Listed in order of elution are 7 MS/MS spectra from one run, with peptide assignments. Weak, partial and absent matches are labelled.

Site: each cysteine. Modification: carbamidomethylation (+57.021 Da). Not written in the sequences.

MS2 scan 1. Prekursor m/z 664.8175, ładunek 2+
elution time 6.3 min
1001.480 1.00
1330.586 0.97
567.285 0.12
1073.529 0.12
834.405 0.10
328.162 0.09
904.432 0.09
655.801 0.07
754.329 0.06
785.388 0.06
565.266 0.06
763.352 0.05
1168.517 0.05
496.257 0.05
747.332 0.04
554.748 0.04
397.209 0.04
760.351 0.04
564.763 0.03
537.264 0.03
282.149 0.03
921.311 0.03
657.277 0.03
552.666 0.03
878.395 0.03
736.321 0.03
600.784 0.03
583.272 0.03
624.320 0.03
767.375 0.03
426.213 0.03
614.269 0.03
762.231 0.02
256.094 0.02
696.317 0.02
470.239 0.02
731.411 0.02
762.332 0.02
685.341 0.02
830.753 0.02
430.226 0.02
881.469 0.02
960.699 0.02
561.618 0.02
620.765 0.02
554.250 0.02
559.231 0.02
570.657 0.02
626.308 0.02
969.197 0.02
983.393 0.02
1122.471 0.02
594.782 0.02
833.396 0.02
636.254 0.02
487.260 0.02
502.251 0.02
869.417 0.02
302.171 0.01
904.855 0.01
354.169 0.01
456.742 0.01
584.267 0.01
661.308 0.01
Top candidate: AGGAAPAAGGAAEETK
P(correct): 50%
Peak labels: {"b5+": 328.162, "b7+": 496.257, "b8+": 567.285, "b9+": 624.320, "y9+": 833.396, "y10+": 904.432, "y11+": 1001.480}

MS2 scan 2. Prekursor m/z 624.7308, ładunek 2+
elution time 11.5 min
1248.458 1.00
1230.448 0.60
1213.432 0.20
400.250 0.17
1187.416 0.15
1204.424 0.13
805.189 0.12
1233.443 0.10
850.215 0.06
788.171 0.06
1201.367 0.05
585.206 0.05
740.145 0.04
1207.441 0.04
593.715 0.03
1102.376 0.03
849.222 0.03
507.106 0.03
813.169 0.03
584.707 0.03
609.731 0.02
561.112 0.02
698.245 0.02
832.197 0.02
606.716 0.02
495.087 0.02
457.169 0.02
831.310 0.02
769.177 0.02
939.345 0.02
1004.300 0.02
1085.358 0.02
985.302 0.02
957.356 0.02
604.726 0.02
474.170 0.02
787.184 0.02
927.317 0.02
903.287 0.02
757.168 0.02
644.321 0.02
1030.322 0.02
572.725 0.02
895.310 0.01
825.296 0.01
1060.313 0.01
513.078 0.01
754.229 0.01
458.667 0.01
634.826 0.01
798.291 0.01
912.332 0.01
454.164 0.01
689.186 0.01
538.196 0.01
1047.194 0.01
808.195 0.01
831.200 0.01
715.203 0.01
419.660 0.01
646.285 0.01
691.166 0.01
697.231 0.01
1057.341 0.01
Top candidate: none found

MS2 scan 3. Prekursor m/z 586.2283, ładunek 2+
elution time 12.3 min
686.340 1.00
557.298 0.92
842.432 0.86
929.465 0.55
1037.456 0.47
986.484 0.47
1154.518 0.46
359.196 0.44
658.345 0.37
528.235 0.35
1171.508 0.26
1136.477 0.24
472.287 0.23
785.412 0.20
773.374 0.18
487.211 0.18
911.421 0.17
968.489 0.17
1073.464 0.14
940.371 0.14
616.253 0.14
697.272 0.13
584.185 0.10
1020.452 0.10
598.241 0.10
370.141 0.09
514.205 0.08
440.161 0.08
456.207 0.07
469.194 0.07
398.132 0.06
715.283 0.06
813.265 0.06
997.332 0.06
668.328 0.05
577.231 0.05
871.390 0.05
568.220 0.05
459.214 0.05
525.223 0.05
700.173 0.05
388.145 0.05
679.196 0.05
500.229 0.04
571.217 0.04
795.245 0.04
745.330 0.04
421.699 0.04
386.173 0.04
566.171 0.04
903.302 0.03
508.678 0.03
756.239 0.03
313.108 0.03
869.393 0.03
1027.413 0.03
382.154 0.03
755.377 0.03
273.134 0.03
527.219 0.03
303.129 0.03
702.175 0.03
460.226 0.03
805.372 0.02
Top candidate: GSSS(ph)DADLPSR
P(correct): 90%
Explained intensity: 18%; Order not shown by the fragments: G1-S2, A6-D7, P9-S10
Peak labels: {"y3+": 359.196, "y8-H3PO4++": 421.699, "y4+": 472.287, "y9++": 514.205, "precursor-H2O++": 577.231, "y6+": 658.345, "b7+": 700.173, "b8-H3PO4+": 715.283, "y7-H2O+": 755.377, "y7+": 773.374, "b8-H2O+": 795.245, "b8+": 813.265, "y8+": 940.371, "b10+": 997.332, "y9+": 1027.413}

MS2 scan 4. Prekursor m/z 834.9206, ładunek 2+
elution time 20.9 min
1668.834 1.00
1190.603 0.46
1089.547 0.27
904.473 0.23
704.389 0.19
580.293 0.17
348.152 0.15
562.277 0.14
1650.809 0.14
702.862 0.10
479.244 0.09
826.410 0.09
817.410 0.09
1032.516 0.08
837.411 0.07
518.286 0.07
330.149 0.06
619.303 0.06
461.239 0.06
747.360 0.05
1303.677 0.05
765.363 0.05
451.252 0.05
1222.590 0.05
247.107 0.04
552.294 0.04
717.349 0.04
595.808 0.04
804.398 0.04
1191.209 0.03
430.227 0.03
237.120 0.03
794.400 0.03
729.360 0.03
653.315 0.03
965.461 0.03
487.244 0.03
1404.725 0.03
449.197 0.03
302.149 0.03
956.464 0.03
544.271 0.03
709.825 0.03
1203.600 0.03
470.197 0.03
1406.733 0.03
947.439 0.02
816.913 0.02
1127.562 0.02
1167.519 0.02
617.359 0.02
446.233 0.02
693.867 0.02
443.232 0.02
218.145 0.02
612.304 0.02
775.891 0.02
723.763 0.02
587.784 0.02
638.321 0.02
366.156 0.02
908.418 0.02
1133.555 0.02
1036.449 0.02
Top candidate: YTTITGQAESVAQTAK
P(correct): 99%
Explained intensity: 77%; Specificity: one end was not made by the enzyme; Order not shown by the fragments: Y1-T2, A8-E9, Q13-T14, A15-K16
Peak labels: {"y2+": 218.145, "a2+": 237.120, "b2-H2O+": 247.107, "b3-H2O+": 348.152, "y4-NH3+": 430.227, "a4+": 451.252, "b4-H2O+": 461.239, "b4+": 479.244, "y5+": 518.286, "b5-H2O+": 562.277, "b5+": 580.293, "y12++": 595.808, "y6+": 617.359, "b6-H2O+": 619.303, "y14-H2O++": 693.867, "y14++": 702.862, "y7+": 704.389, "b7-H2O+": 747.360, "b7+": 765.363, "precursor-NH3++": 826.410, "y9+": 904.473, "b9-H2O+": 947.439, "b9+": 965.461, "y10+": 1032.516, "y11+": 1089.547, "b11-H2O+": 1133.555, "y12+": 1190.603, "b12+": 1222.590, "y13+": 1303.677, "y14+": 1404.725, "precursor+": 1668.834}

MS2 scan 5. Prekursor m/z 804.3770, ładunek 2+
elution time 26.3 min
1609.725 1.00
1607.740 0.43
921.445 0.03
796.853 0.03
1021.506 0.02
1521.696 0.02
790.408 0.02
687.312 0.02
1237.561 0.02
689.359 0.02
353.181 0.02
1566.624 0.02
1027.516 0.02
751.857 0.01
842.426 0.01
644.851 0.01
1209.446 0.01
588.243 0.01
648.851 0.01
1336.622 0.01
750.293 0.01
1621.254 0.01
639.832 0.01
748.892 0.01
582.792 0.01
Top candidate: SPSVGCVMTGSIADAR
P(correct): 90%
Explained intensity: 33%; Specificity: one end was not made by the enzyme; Order not shown by the fragments: S1-S3, G5-C6, G10-R16
Peak labels: {"b4-H2O+": 353.181, "b6+": 588.243, "b7+": 687.312, "y7+": 689.359, "y15-H2O++": 751.857, "y8+": 790.408, "y9+": 921.445, "y12+": 1237.561, "y13+": 1336.622, "precursor+": 1607.740}

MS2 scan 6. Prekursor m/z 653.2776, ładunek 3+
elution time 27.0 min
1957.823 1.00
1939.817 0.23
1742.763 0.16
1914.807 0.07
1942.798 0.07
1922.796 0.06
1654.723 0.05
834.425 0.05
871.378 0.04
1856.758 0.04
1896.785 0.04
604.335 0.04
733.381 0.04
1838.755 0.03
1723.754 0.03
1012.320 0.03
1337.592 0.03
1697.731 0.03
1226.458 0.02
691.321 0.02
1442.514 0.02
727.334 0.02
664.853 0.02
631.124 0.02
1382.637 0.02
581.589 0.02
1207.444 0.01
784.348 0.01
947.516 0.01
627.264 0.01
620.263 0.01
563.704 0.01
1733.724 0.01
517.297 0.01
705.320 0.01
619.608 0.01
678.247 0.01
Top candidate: TDSSDAPAVNLTESTQIR with an iron(III) ion in place of three protons (+52.911 Da) (unlocalised)
P(correct): 90%
Peak labels: {"y5+": 604.335, "y12++": 664.853, "y6+": 733.381, "y14++": 784.348, "y7+": 834.425, "y16++": 871.378, "y8+": 947.516, "b12-H2O+": 1207.444, "y15+": 1654.723, "y16-H2O+": 1723.754, "y17-H2O+": 1838.755, "y17+": 1856.758, "precursor+": 1957.823}

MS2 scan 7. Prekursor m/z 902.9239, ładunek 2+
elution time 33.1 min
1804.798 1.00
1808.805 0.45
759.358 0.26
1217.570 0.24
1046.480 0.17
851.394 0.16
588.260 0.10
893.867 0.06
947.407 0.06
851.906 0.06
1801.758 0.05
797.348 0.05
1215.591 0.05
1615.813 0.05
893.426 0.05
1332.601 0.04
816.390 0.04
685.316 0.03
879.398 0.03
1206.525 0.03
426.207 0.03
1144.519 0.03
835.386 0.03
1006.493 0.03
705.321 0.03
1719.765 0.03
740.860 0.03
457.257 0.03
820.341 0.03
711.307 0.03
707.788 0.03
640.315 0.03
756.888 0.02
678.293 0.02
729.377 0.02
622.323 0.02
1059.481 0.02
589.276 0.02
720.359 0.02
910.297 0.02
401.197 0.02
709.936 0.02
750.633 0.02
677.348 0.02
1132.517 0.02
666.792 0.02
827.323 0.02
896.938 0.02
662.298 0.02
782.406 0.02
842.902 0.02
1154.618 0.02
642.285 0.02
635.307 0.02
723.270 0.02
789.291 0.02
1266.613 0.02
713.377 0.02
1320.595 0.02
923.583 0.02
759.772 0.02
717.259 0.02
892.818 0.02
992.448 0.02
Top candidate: VLEMDPDFVPGAEETR
P(correct): 75%
Peak labels: {"b5+": 588.260, "y6+": 662.298, "y12++": 666.792, "b6+": 685.316, "y7+": 759.358, "b8+": 947.407, "b9+": 1046.480, "y11+": 1217.570, "y12+": 1332.601}

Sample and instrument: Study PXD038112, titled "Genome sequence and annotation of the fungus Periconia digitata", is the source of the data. Material from Periconia digitata was analysed. Proteomic data were generated to support genome annotation of the fungus Periconia digitata, grown in several liquid media. Mycelium proteins were extracted sequentially with different buffers and analysed by LC-MS/MS. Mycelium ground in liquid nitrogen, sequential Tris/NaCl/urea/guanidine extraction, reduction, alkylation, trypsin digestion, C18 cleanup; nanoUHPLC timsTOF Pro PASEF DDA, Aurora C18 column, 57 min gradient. Recorded for this sample: strain: Y3 (CNCM I-4278); material: mycelium. Digestion enzyme: trypsin. The measurements were made on timsTOF Pro.